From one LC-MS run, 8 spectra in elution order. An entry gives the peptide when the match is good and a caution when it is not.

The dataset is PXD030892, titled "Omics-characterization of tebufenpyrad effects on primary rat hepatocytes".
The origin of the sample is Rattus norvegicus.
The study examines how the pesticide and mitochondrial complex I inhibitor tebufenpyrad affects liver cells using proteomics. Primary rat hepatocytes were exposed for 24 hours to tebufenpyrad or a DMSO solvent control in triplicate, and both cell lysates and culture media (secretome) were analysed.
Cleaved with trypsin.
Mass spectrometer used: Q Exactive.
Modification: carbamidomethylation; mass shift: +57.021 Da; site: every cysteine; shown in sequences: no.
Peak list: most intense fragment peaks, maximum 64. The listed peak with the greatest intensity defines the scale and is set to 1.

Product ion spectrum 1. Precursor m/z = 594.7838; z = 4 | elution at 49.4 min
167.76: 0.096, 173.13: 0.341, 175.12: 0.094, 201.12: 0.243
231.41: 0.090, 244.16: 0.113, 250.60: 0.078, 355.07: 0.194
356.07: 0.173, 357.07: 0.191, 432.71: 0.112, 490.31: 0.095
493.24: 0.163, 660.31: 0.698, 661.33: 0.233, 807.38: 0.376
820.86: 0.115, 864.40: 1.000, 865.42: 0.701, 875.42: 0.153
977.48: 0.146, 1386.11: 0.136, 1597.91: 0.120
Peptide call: LSDSGFKLTCQCLGFGSGHFR isolated at M+2, 90%
Share of listed intensity explained: 56%
Organism: Rattus norvegicus
Residues whose order the peaks leave open: L1-S2, D3-C12, G16-F20
Fragment ions:
167.76: 0.096 none, 173.13: 0.341 a_2+, 175.12: 0.094 y_1+, 201.12: 0.243 b_2+
231.41: 0.090 none, 244.16: 0.113 none, 250.60: 0.078 none, 355.07: 0.194 none
356.07: 0.173 none, 357.07: 0.191 none, 432.71: 0.112 y_8++, 490.31: 0.095 none
493.24: 0.163 none, 660.31: 0.698 y_6+, 661.33: 0.233 none, 807.38: 0.376 y_7+
820.86: 0.115 none, 864.40: 1.000 y_8+, 865.42: 0.701 none, 875.42: 0.153 y_15-H2O++
977.48: 0.146 y_9+, 1386.11: 0.136 none, 1597.91: 0.120 none

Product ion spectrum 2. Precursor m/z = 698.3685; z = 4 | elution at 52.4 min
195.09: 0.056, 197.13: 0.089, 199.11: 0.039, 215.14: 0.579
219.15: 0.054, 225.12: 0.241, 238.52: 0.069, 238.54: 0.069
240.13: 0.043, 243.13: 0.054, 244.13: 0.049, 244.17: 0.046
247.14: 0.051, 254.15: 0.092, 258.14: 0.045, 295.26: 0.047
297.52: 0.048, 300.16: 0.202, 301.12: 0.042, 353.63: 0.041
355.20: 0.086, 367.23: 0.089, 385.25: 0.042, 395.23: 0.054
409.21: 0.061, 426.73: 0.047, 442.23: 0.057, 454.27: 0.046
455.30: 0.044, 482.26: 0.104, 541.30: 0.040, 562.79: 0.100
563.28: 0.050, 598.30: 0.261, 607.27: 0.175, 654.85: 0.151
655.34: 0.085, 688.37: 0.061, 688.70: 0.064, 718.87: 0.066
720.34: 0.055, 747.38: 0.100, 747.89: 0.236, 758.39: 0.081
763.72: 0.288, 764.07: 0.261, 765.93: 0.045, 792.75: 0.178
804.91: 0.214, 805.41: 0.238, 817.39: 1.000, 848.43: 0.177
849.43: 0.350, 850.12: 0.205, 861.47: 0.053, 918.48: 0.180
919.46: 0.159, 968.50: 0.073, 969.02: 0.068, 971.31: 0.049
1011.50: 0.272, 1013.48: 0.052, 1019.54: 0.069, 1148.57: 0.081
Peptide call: ELGLSPEKVNIDGGAIALGHPLGASGCR isolated at M+2, 95%
Share of listed intensity explained: 66%
Residues whose order the peaks leave open: E1-L2, P6-E7, K8-I11, G14-A15, G19-H20, G23-R28
Fragment ions:
195.09: 0.056 internal-GH, 197.13: 0.089 none, 199.11: 0.039 none, 215.14: 0.579 a_2+
219.15: 0.054 none, 225.12: 0.241 b_2-H2O+, 238.52: 0.069 none, 238.54: 0.069 none
240.13: 0.043 none, 243.13: 0.054 b_2+, 244.13: 0.049 none, 244.17: 0.046 none
247.14: 0.051 none, 254.15: 0.092 none, 258.14: 0.045 none, 295.26: 0.047 none
297.52: 0.048 none, 300.16: 0.202 b_3+, 301.12: 0.042 internal-DGGA, 353.63: 0.041 none
355.20: 0.086 internal-PEK, 367.23: 0.089 none, 385.25: 0.042 none, 395.23: 0.054 b_4-H2O+
409.21: 0.061 y_8++, 426.73: 0.047 none, 442.23: 0.057 internal-SPEK, 454.27: 0.046 internal-PEKV
455.30: 0.044 internal-KVNI, 482.26: 0.104 b_5-H2O+, 541.30: 0.040 none, 562.79: 0.100 y_11++
563.28: 0.050 none, 598.30: 0.261 y_12++, 607.27: 0.175 y_6+, 654.85: 0.151 y_13++
655.34: 0.085 none, 688.37: 0.061 y_21+++, 688.70: 0.064 none, 718.87: 0.066 y_15++
720.34: 0.055 y_7+, 747.38: 0.100 y_16++, 747.89: 0.236 y_16++ isotope, 758.39: 0.081 none
763.72: 0.288 y_23+++, 764.07: 0.261 none, 765.93: 0.045 none, 792.75: 0.178 y_24+++
804.91: 0.214 y_17++, 805.41: 0.238 y_17++ isotope, 817.39: 1.000 y_8+, 848.43: 0.177 none
849.43: 0.350 y_26+++, 850.12: 0.205 none, 861.47: 0.053 none, 918.48: 0.180 none
919.46: 0.159 none, 968.50: 0.073 none, 969.02: 0.068 none, 971.31: 0.049 none
1011.50: 0.272 y_10+, 1013.48: 0.052 none, 1019.54: 0.069 none, 1148.57: 0.081 none

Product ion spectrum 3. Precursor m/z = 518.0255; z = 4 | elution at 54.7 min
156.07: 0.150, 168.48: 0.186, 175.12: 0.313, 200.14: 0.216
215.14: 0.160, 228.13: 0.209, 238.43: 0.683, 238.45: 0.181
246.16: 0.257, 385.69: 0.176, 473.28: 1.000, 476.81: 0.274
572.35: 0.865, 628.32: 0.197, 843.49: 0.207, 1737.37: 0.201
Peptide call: NIKHN(+0.98)GNITFDEIVNIAR, 70%; NIKHNGN(+0.98)ITFDEIVNIAR, 15%; N(+0.98)IKHNGNITFDEIVNIAR, 5%
Fragment ions, taking the likeliest candidate:
156.07: 0.150 none, 168.48: 0.186 none, 175.12: 0.313 y_1+, 200.14: 0.216 a_2+
215.14: 0.160 internal-IT, 228.13: 0.209 b_2+, 238.43: 0.683 none, 238.45: 0.181 none
246.16: 0.257 y_2+, 385.69: 0.176 none, 473.28: 1.000 y_4+, 476.81: 0.274 none
572.35: 0.865 y_5+, 628.32: 0.197 none, 843.49: 0.207 none, 1737.37: 0.201 none

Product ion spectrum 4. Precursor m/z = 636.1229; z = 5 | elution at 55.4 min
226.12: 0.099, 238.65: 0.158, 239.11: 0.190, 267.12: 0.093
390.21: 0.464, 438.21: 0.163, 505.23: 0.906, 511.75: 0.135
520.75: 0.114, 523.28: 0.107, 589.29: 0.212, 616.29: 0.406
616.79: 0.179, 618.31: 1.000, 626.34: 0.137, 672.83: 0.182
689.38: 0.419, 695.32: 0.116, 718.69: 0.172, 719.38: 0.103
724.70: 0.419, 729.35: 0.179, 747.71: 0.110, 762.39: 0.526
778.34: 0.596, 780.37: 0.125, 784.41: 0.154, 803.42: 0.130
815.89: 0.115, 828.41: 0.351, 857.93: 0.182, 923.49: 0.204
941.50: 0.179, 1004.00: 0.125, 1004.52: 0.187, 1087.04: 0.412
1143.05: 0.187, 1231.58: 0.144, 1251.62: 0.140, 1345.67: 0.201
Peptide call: HTTIFEVLPQKADRDQYELLCLDNTR isolated at M+1, 80%; HTTIFEVLPQKADRDQ(+0.98)YELLCLDNTR, 5%
Either deamidation, or the instrument picked a heavier isotope.
Fragment ions, taking the likeliest candidate:
226.12: 0.099 internal-PQ, 238.65: 0.158 none, 239.11: 0.190 b_2+, 267.12: 0.093 none
390.21: 0.464 y_3+, 438.21: 0.163 none, 505.23: 0.906 y_4+, 511.75: 0.135 none
520.75: 0.114 none, 523.28: 0.107 none, 589.29: 0.212 none, 616.29: 0.406 none
616.79: 0.179 none, 618.31: 1.000 y_5+, 626.34: 0.137 none, 672.83: 0.182 none
689.38: 0.419 none, 695.32: 0.116 none, 718.69: 0.172 none, 719.38: 0.103 none
724.70: 0.419 b_18+++, 729.35: 0.179 b_6+, 747.71: 0.110 none, 762.39: 0.526 b_19+++
778.34: 0.596 y_6+, 780.37: 0.125 none, 784.41: 0.154 none, 803.42: 0.130 none
815.89: 0.115 none, 828.41: 0.351 none, 857.93: 0.182 none, 923.49: 0.204 b_8-H2O+
941.50: 0.179 b_8+, 1004.00: 0.125 none, 1004.52: 0.187 y_8+, 1087.04: 0.412 none
1143.05: 0.187 none, 1231.58: 0.144 none, 1251.62: 0.140 none, 1345.67: 0.201 none

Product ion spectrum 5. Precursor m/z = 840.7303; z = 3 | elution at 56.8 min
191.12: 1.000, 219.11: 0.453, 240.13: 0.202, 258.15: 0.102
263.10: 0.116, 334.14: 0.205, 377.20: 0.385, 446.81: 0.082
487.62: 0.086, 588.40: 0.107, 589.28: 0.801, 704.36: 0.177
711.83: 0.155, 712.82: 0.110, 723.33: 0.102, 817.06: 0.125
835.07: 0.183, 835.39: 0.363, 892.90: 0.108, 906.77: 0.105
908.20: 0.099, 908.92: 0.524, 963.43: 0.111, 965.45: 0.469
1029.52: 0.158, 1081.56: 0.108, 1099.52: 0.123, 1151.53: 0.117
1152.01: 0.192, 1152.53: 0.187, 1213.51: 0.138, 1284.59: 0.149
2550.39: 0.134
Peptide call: AFDEKLFTFHADICTLPDTEK with a sodium ion in place of a proton (+21.982 Da) (unlocalised), 90%
Organism: Bos taurus
Fragment ions:
191.12: 1.000 a_2+, 219.11: 0.453 b_2+, 240.13: 0.202 none, 258.15: 0.102 y_2-H2O+
263.10: 0.116 internal-FD, 334.14: 0.205 b_3+, 377.20: 0.385 y_3+, 446.81: 0.082 none
487.62: 0.086 none, 588.40: 0.107 none, 589.28: 0.801 y_5+, 704.36: 0.177 b_6+
711.83: 0.155 none, 712.82: 0.110 none, 723.33: 0.102 none, 817.06: 0.125 none
835.07: 0.183 none, 835.39: 0.363 y_14++, 892.90: 0.108 none, 906.77: 0.105 none
908.20: 0.099 none, 908.92: 0.524 y_15++, 963.43: 0.111 y_8+, 965.45: 0.469 y_16++
1029.52: 0.158 y_17++, 1081.56: 0.108 none, 1099.52: 0.123 none, 1151.53: 0.117 y_19++
1152.01: 0.192 none, 1152.53: 0.187 none, 1213.51: 0.138 none, 1284.59: 0.149 y_11+
2550.39: 0.134 none

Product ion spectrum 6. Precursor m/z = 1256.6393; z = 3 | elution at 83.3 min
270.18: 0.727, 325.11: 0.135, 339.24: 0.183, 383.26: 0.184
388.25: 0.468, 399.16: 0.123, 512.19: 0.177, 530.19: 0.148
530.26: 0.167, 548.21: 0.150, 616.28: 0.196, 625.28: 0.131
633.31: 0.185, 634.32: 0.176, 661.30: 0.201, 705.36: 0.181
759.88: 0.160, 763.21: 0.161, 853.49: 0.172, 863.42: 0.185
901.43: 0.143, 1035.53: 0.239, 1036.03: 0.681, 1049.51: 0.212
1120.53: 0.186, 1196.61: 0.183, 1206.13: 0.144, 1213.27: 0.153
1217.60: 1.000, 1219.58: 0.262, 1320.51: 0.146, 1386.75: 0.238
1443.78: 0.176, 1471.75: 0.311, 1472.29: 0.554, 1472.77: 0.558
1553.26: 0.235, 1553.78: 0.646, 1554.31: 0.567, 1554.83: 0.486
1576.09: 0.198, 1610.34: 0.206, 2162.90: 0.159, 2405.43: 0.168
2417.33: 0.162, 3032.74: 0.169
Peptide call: MGGSSGALYGLFLTAAAQPLKAN(+0.98)TDLPAWSAAMDAGLK isolated at M+1, 80%; MGGSSGALYGLFLTAAAQPLKANTDLPAWSAAMDAGLK isolated at M+2, 5%
Either deamidation, or the instrument picked a heavier isotope.
Organism: Rattus norvegicus
Fragment ions, taking the likeliest candidate:
270.18: 0.727 none, 325.11: 0.135 none, 339.24: 0.183 internal-PLK, 383.26: 0.184 none
388.25: 0.468 y_4+, 399.16: 0.123 none, 512.19: 0.177 none, 530.19: 0.148 b_7-H2O+
530.26: 0.167 none, 548.21: 0.150 b_7+, 616.28: 0.196 none, 625.28: 0.131 none
633.31: 0.185 a_8+, 634.32: 0.176 y_6+, 661.30: 0.201 b_8+, 705.36: 0.181 y_7+
759.88: 0.160 none, 763.21: 0.161 none, 853.49: 0.172 none, 863.42: 0.185 y_9+
901.43: 0.143 none, 1035.53: 0.239 none, 1036.03: 0.681 y_20++, 1049.51: 0.212 y_10+
1120.53: 0.186 y_11+, 1196.61: 0.183 none, 1206.13: 0.144 none, 1213.27: 0.153 none
1217.60: 1.000 y_12+, 1219.58: 0.262 none, 1320.51: 0.146 none, 1386.75: 0.238 none
1443.78: 0.176 y_28++, 1471.75: 0.311 none, 1472.29: 0.554 y_29++, 1472.77: 0.558 none
1553.26: 0.235 none, 1553.78: 0.646 y_30++, 1554.31: 0.567 none, 1554.83: 0.486 none
1576.09: 0.198 none, 1610.34: 0.206 y_31++, 2162.90: 0.159 none, 2405.43: 0.168 none
2417.33: 0.162 none, 3032.74: 0.169 none

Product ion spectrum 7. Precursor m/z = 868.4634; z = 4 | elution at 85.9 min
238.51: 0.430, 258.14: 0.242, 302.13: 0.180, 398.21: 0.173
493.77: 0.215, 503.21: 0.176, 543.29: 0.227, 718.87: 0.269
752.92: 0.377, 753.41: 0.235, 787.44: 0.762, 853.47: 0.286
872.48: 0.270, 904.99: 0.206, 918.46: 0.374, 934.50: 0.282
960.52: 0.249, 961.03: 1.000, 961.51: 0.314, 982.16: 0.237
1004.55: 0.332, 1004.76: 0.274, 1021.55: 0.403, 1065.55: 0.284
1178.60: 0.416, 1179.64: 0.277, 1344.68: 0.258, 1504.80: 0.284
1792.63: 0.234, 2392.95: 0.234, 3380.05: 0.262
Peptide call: QFRELLFSVDNSISQSIGGVILFHETLYQK isolated at M+2, 90%
Share of listed intensity explained: 57%
Organism: Rattus norvegicus
Residues whose order the peaks leave open: Q1-L6, V9-S12, S14-I17, G18-I21, E25-K30
Fragment ions:
238.51: 0.430 none, 258.14: 0.242 y_2-NH3+, 302.13: 0.180 internal-SVD, 398.21: 0.173 internal-LFH
493.77: 0.215 none, 503.21: 0.176 none, 543.29: 0.227 none, 718.87: 0.269 b_12++
752.92: 0.377 y_13++, 753.41: 0.235 none, 787.44: 0.762 b_6+, 853.47: 0.286 none
872.48: 0.270 none, 904.99: 0.206 none, 918.46: 0.374 y_7+, 934.50: 0.282 b_7+
960.52: 0.249 y_17++, 961.03: 1.000 y_17++ isotope, 961.51: 0.314 none, 982.16: 0.237 none
1004.55: 0.332 none, 1004.76: 0.274 none, 1021.55: 0.403 b_8+, 1065.55: 0.284 y_8+
1178.60: 0.416 y_9+, 1179.64: 0.277 none, 1344.68: 0.258 b_24++, 1504.80: 0.284 y_13+
1792.63: 0.234 none, 2392.95: 0.234 none, 3380.05: 0.262 none

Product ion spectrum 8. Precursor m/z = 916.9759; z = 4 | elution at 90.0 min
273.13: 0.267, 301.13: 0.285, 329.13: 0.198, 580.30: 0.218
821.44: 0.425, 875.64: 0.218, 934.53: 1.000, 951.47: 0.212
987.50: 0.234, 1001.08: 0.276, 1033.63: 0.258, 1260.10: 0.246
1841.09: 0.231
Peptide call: NWMNSLGVNPHVNHLYVDLQDALVILQLYER isolated at M+1, 50%
Fragment ions:
273.13: 0.267 a_2+, 301.13: 0.285 b_2+, 329.13: 0.198 none, 580.30: 0.218 y_4+
821.44: 0.425 y_6+, 875.64: 0.218 none, 934.53: 1.000 y_7+, 951.47: 0.212 none
987.50: 0.234 none, 1001.08: 0.276 none, 1033.63: 0.258 none, 1260.10: 0.246 none
1841.09: 0.231 none